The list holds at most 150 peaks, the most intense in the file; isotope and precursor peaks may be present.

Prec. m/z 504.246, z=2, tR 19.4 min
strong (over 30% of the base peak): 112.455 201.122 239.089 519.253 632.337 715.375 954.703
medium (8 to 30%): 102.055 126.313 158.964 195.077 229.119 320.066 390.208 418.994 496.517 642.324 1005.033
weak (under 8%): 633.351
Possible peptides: {"VEM[Oxidation]IENTR": 0.99}
Modified residues: oxidation on M3
Formula: C40H70N12O16S
Matched intensity: 46%
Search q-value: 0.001
Protein match: Membrane protein insertase YidC (yidC, S6A9A8)
Interpreted peaks: 102.055 = Imm-E | 201.122 = a2 | 229.119 = b2 | 390.208 = y3 | 519.253 = y4 | 632.337 = y5 | 715.375 = y6-CH4SO

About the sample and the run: Experimental condition: organism: Treponema pedis; material: cell pellet. Enzymatic digestion was performed using trypsin. Measured on Q Exactive.